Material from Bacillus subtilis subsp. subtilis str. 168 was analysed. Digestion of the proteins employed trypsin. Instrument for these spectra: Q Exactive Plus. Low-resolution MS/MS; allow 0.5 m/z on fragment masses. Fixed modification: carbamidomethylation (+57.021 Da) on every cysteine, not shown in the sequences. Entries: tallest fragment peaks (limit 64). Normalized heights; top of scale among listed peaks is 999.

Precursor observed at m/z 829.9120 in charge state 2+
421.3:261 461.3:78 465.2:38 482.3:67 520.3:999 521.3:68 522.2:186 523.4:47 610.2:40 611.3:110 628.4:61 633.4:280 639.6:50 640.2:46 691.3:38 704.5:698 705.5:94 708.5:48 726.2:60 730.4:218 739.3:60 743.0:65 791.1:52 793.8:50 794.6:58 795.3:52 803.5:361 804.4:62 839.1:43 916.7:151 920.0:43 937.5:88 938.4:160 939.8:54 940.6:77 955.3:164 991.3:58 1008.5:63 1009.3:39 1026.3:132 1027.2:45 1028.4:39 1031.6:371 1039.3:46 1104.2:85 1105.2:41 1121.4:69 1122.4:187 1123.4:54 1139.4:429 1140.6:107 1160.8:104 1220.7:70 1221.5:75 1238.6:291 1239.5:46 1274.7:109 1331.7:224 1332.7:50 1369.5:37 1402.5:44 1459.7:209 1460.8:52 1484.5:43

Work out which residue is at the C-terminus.
It is arginine (R).

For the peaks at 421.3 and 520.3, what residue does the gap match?
The residue matching the gap of 99.0 is valine (V), residue mass 99.1.

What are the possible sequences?
AQGAGNEDIVAIVMDR (prob. 99%)

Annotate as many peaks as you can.
421.3 → y3
482.3 → b6-NH3
520.3 → y4
521.3 → y4 M+1
611.3 → b7-NH3
628.4 → b7
633.4 → y5
704.5 → y6
705.5 → y6 M+1
726.2 → b8-NH3
730.4 → y14²⁺
794.6 → y15²⁺
803.5 → y7
804.4 → y7 M+1
916.7 → y8
937.5 → b10-H2O
938.4 → b10-NH3
1008.5 → b11-H2O
1031.6 → y9
1160.8 → y10
1220.7 → b13-H2O
1238.6 → b13
1239.5 → b13 M+1
1274.7 → y11
1331.7 → y12
1332.7 → y12 M+1
1459.7 → y14
1460.8 → y14 M+1

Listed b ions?
b7 and b13.

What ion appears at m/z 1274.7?
Assignment for m/z 1274.7: y11, i.e. the last 11 residues (NEDIVAIVMDR), charge 1+.

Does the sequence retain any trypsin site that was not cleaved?
No missed cleavages.

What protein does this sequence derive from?
Surfactin synthase subunit 2 (srfAB, Q04747), residues 1540 to 1555.